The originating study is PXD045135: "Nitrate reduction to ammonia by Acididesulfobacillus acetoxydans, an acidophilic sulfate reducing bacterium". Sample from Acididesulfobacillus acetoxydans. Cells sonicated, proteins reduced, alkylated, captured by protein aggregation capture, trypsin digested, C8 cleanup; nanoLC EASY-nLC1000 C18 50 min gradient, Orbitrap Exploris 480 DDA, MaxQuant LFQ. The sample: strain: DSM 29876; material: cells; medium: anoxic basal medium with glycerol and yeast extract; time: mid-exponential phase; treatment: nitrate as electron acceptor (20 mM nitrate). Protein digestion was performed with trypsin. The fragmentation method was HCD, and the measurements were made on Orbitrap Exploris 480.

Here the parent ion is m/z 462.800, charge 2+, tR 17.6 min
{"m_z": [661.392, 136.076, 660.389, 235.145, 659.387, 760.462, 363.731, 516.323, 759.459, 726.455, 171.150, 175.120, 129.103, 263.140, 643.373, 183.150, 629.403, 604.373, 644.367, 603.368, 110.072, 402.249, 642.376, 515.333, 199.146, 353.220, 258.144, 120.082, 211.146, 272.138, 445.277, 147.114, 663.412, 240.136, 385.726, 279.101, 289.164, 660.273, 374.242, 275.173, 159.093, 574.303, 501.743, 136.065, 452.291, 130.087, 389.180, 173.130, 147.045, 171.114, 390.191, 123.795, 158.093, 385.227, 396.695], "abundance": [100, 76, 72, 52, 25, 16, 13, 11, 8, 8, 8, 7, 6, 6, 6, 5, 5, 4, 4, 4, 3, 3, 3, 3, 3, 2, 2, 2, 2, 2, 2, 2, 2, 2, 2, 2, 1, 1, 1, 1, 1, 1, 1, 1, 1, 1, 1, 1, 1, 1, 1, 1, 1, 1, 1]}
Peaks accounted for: 129.103 y1-18, 130.087 y1-17, 147.114 y1, 171.150 a2, 199.146 b2, 258.144 y3-17, 275.173 y3, 363.731 y8^2+, 374.242 y4, 445.277 y5, 516.323 y6, 629.403 y7, 726.455 y8
Ranked matches:
  VVPLAAVAGK: 90%
Modifications: none
Chemical formula: C43H77N11O11
Theoretical neutral mass: 923.5804 Da
Bonds covered: 7 of 9
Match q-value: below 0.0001
Source protein: Beta-galactosidase/beta-glucuronidase (DEACI_0217, A0A8S0Y4G2)
Position in protein: 475-484